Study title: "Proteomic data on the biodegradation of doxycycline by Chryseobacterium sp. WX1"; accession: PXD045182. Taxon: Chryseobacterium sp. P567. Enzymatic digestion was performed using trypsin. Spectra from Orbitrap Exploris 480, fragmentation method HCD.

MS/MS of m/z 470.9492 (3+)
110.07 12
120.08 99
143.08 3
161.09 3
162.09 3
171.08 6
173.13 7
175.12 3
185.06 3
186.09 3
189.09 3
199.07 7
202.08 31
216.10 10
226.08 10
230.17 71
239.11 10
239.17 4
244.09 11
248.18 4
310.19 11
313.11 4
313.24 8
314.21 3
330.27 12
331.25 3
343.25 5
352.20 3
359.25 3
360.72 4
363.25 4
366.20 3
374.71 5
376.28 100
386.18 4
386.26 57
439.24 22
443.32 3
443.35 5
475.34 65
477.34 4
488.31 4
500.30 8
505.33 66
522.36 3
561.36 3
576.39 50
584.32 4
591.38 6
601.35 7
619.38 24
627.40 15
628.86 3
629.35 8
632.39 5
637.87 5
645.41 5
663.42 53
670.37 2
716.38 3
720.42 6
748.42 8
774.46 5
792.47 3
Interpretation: FK[TMT6plex]NESTVK[TMT6plex]
Certainty: high, 99%
Mods: a TMT 6/10/11-plex tag on K2 and a TMT 6/10/11-plex tag on K8; Calculated mass: 1409.8284 Da; Intensity explained: 70%; Bonds covered: 7 of 7; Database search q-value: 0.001; Observed mass: 1409.826 Da; Order not fixed by the main ion series: none
Assignments: 376.28 is y(1), 475.34 is y(2), 576.39 is y(3), 663.42 is y(4), 792.47 is y(5), 632.39 is y(7)++, 505.33 is b(2), 619.38 is b(3), 310.19 is b(3)++, 748.42 is b(4), 374.71 is b(4)++, 359.25 is y(1)-NH3, 645.41 is y(4)-H2O, 774.46 is y(5)-H2O, 488.31 is b(2)-NH3, 366.20 is b(4)-NH3++, 477.34 is a(2), 591.38 is a(3), 720.42 is a(4), 161.09 is internal ST-CO, 171.08 is internal ST-H2O, 189.09 is internal ST, 216.10 is internal NE-CO, 226.08 is internal NE-H2O, 244.09 is internal NE, 601.35 is internal K[TMT6plex]NE, 120.08 is imm. F, 230.17 is cleaved tag